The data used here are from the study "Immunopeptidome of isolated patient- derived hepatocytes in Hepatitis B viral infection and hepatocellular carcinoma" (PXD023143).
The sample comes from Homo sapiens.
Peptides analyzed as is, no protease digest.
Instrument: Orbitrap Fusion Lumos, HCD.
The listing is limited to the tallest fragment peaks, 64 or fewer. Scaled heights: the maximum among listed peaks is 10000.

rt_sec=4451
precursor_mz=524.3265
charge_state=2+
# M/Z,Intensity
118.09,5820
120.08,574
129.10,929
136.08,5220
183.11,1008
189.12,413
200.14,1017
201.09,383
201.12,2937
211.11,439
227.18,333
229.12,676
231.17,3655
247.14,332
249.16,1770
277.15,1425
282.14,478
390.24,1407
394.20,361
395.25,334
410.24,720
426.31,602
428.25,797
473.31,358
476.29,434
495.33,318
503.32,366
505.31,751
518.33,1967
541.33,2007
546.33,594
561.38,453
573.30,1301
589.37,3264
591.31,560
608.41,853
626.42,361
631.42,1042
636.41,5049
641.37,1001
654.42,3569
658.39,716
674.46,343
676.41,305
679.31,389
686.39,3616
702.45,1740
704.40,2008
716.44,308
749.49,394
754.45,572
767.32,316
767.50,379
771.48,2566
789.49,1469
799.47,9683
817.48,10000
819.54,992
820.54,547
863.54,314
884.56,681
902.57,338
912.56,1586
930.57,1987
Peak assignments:
y(1) 118.09
immonium Y 136.08
int AK 200.14
a(2) 201.12
b(2)-H2O 211.11
int II 227.18
b(2) 229.12
y(2) 231.17
int IY-CO 249.16
int IY 277.15
b(3)-H2O 282.14
int IIY 390.24
b(4)-H2O 410.24
int AKII 426.31
b(4) 428.25
int IIYI 503.32
int KIIY 518.33
b(5) 541.33
a(6) 626.42
b(6)-H2O 636.41
b(6) 654.42
a(7) 789.49
b(7)-H2O 799.47
b(7) 817.48
a(8) 902.57
b(8)-H2O 912.56
b(8) 930.57
Assignment: EVAKIIYIV (confidence 0.99)
Chemical formula: C51H86N10O13 | Mass error: +0.8 ppm | Bond coverage: 6 of 8 | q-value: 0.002 | Source protein: Proteasome subunit alpha type-3 (PSMA3, P25788) | Taxon: Homo sapiens | Neutral mass: 1046.638 Da | Residues the ladder does not order: E1-V2, A3-K4